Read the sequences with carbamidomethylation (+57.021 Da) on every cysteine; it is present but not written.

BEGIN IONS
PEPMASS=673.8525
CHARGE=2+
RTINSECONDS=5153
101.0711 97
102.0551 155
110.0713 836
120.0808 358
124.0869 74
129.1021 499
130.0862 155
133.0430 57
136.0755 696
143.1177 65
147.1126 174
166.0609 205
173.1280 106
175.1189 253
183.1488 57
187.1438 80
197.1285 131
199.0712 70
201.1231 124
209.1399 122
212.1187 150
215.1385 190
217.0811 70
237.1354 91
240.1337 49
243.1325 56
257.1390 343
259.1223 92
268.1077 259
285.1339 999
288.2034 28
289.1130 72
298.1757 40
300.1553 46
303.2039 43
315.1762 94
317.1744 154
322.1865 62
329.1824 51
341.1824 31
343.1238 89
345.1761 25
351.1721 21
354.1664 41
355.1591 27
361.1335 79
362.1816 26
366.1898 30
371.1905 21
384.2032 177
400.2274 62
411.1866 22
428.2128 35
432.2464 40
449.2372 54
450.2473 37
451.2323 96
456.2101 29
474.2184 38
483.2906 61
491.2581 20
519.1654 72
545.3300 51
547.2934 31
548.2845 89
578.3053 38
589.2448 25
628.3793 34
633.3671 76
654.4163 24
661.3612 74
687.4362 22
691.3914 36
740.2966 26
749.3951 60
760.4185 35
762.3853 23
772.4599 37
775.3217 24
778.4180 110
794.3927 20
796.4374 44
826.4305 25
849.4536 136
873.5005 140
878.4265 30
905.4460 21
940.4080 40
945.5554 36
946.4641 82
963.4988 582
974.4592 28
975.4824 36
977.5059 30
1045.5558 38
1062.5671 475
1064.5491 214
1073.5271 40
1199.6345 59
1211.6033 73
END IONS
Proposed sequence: FHVNASLQAFGR (0.99)
Modified residues: none | Formula: C61H91N19O16 | Calculated mass: 1345.6891 Da | Error: +1.0 ppm | Bond coverage: 9 of 11 | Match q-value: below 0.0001 | Measured neutral mass: 1345.690 Da | Order taken from the database: A9-G11
Assignments: 175.1189 is y1, 450.2473 is y4, 578.3053 is y5, 691.3914 is y6, 778.4180 is y7, 849.4536 is y8, 963.4988 is y9, 1062.5671 is y10, 1199.6345 is y11, 285.1339 is b2, 384.2032 is b3, 449.2372 is b8++, 362.1816 is y3-NH3, 760.4185 is y7-H2O, 946.4641 is y9-NH3, 1045.5558 is y10-NH3, 366.1898 is b3-H2O, 257.1390 is a2, 173.1280 is int. SL-CO, 201.1231 is int. SL, 209.1399 is int. HV-CO, 237.1354 is int. HV, 329.1824 is int. SLQ, 101.0711 is Q immonium, 110.0713 is H immonium, 120.0808 is F immonium
Likely interfering peptide: HFSVEGQLEFR, 2+, precursor 674.83. Ions: 322.1865 is y2, 451.2323 is y3, 749.3951 is y6, 977.5059 is y8, 1211.6033 is y10

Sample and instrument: Species: Schistosoma mansoni. The sample: material: male posterior third (back end); time: adult, 45 days after mouse infection; sex: male. Protein digestion was performed with trypsin.